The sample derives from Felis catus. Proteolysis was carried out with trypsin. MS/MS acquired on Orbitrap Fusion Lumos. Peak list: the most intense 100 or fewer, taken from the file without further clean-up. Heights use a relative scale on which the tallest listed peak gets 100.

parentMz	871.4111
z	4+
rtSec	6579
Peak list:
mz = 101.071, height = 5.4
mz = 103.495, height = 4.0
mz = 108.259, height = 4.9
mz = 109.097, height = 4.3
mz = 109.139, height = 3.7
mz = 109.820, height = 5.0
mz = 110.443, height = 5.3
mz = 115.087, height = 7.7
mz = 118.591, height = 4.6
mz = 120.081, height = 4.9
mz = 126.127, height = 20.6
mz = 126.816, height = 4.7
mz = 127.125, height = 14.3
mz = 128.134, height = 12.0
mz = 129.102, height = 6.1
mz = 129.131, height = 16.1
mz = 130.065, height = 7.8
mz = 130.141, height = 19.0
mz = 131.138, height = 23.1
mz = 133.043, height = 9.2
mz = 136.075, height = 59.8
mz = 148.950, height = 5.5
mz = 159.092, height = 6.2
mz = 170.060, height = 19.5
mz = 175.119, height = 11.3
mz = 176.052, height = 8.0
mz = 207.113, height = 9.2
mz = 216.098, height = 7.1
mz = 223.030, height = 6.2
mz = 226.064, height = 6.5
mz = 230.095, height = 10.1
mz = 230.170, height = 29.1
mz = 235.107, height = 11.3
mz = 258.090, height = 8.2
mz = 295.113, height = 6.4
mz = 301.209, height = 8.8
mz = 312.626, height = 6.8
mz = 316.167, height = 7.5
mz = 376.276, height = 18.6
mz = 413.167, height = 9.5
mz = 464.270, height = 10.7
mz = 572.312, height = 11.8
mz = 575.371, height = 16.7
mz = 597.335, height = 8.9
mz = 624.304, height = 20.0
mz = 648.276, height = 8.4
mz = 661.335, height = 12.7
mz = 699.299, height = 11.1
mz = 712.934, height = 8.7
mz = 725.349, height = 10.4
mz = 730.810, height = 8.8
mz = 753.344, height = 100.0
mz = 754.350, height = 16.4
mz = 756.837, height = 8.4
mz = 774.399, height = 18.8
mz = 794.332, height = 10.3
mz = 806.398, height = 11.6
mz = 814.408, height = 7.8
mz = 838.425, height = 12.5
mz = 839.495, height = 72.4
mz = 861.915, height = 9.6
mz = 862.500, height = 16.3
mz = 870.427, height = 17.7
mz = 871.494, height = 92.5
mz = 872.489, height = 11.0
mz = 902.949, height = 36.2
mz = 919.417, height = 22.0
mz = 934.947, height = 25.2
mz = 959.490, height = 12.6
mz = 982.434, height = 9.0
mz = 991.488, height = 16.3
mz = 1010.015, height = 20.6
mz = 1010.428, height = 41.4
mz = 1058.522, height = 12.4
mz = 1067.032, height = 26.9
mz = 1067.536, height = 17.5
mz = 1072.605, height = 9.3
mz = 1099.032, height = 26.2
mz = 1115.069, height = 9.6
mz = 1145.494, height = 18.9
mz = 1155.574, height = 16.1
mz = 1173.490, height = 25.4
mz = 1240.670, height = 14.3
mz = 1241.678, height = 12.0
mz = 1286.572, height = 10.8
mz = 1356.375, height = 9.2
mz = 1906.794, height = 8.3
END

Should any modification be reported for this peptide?
Yes. To be listed: a TMT 6/10/11-plex tag on the N-terminus, carbamidomethylation on C3, carbamidomethylation on C6, carbamidomethylation on C14, carbamidomethylation on C17, a TMT 6/10/11-plex tag on K19 and oxidation on M22.

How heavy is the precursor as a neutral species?
3481.615 Da, i.e. (m/z − 1.00728) × 4.

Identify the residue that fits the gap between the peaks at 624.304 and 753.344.
That is a gap of 129.040, so it matches glutamate (E) (residue mass 129.043).

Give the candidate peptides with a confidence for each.
[TMT6plex]-AYC[Carbamidomethyl]EPC[Carbamidomethyl]YINTLEQC[Carbamidomethyl]SVC[Carbamidomethyl]SK[TMT6plex]PIM[Oxidation]ER
Confidence: confident

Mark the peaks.
101.071 -> imm(Q); 126.127 -> reporter ion; 127.125 -> reporter ion; 128.134 -> reporter ion; 129.131 -> reporter ion; 130.141 -> reporter ion; 131.138 -> reporter ion; 133.043 -> imm(C(cam)); 136.075 -> imm(Y); 175.119 -> y1; 230.170 -> cleaved tag; 301.209 -> b1; 464.270 -> b2; 597.335 -> y5-CH4SO; 624.304 -> b3; 648.276 -> int(PC[Carbamidomethyl]YIN); 661.335 -> y5; 725.349 -> a4; 753.344 -> b4; 754.350 -> b4 isotope; 774.399 -> y11-CH4SO^2+; 806.398 -> y11^2+; 861.915 -> y12-NH3^2+; 902.949 -> y13-CH4SO^2+; 934.947 -> y13^2+; 959.490 -> y14-CH4SO^2+; 982.434 -> a6; 991.488 -> y14^2+; 1010.428 -> b6; 1067.032 -> y16-CH4SO^2+; 1067.536 -> y16-CH4SO^2+ isotope; 1099.032 -> y16^2+; 1145.494 -> a7; 1155.574 -> y17^2+; 1173.490 -> b7; 1286.572 -> b8